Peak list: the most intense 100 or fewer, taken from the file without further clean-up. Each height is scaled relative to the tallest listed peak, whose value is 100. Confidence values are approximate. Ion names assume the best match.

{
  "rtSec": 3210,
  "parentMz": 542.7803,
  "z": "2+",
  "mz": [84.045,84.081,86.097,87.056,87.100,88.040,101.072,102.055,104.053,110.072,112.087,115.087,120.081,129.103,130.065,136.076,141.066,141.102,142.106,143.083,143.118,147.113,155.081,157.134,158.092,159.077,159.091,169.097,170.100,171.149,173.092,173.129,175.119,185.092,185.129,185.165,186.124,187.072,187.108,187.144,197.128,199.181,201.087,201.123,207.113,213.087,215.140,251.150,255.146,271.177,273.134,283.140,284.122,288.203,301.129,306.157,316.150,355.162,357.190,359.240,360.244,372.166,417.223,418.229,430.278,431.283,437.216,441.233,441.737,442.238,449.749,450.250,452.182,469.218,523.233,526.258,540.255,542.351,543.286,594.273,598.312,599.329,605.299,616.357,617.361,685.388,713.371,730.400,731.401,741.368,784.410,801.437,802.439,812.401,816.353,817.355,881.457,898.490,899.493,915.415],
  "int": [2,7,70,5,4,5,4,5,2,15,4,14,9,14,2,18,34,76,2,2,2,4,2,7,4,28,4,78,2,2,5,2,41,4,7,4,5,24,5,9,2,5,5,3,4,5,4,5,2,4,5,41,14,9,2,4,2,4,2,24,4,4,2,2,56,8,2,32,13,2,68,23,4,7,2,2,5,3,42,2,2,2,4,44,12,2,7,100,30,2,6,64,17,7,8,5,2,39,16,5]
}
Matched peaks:
- y1 +R, 175.119
- y2 +L, 288.203
- y3 +A, 359.240
- y4 +A, 430.278
- y5 +W, 616.357
- y6 +N, 730.400
- y7 +A, 801.437
- y8 +P, 898.490
- y8(2+), 449.749
- b2 +AD, 187.072
- b3 +P, 284.122
- b4 +A, 355.162
- y1-NH3, 158.092
- y2-NH3, 271.177
- y5-NH3, 599.329
- y6-NH3, 713.371
- y6-NH3(2+), 357.190
- y7-NH3, 784.410
- y8-NH3, 881.457
- y8-NH3(2+), 441.233
- b5-NH3, 452.182
- a2, 159.077
- internal AA-CO, 115.087
- internal PA-CO, 141.102
- internal AA, 143.083
- internal AL-CO, 157.134
- internal PA, 169.097
- internal DP-CO, 185.092
- internal AL, 185.129
- internal DP, 213.087
- internal NW-CO, 273.134
- internal PAN, 283.140
- internal NW, 301.129
- internal ANW, 372.166
- internal PANW, 469.218
- internal PANWA, 540.255
- Imm-L/I, 86.097
- Imm-N, 87.056
- Imm-D, 88.040
- Imm-R-NH3, 112.087
- Imm-W, 159.091
- Imm-L/I 13C, 87.100
- internal PA-CO 13C, 142.106
- internal PA 13C, 170.100
- y3 13C, 360.244
- y4 13C, 431.283
- y8-NH3(2+) 13C, 441.737
- y8-NH3(2+) 13C2, 442.238
- y8(2+) 13C, 450.250
- y5 13C, 617.361
- y6 13C, 731.401
- y7 13C, 802.439
- y8 13C, 899.493
Best candidate: ADPANWAALR (prob. 0.99)
Mods: none
Mass error: -0.1 ppm
Share of listed intensity explained: 79%
Protein match: L-carnitine dehydratase/bile acid-inducible protein F (Pden_4104, A1B9H6)
Position in protein: 263-272
Order not shown by the fragments: A1-D2

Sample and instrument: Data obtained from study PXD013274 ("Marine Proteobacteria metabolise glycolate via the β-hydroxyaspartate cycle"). The sample was taken from Paracoccus denitrificans PD1222. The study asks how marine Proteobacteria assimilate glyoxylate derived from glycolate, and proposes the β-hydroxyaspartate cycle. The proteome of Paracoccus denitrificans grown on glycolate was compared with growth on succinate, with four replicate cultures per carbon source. Experimental condition: strain: PD1222; material: cells; time: mid-exponential phase; extract: SDS lysate, tryptic peptides (SP3). Digested with trypsin. What were the spectra measured on? Q Exactive.